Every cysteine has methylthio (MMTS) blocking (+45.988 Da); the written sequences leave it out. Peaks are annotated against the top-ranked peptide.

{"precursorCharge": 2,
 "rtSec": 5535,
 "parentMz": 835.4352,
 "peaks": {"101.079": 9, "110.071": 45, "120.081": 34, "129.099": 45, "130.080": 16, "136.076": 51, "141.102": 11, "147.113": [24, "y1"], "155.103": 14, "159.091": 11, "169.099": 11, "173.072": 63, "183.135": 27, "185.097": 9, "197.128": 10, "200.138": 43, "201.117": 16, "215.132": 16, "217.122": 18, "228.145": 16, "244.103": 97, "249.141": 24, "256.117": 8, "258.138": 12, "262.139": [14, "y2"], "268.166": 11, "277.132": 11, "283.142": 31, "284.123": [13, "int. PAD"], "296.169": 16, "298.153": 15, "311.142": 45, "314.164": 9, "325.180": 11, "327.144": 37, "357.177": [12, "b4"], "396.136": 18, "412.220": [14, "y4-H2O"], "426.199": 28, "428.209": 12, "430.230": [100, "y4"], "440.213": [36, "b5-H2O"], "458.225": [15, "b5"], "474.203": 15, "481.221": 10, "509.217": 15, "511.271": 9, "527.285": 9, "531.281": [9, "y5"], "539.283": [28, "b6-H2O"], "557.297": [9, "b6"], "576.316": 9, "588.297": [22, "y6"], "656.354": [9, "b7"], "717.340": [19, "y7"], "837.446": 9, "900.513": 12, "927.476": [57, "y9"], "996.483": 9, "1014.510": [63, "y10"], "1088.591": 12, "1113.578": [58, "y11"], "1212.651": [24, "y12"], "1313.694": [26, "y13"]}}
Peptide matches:
1) DGALTVVSPIEGTPADK, 0.99
Mods: none
Elemental formula: C72H120N18O27
Error: -0.7 ppm
Matched intensity: 37%
Bonds covered: 11 of 16
Precursor neutral mass: 1668.856 Da

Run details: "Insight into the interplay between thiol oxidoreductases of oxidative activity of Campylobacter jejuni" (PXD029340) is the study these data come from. Organism(s): Campylobacter jejuni subsp. jejuni 81116. Sample conditions: strain: 81116; genome: CP000814; material: cells; extract: periplasmic proteins (osmotic shock, TCA precipitation); medium: BHI with 5% fetal bovine serum; time: 16-18 h; setting: microaerobic, 37 °C. The digest was prepared with trypsin. Acquired on Q Exactive.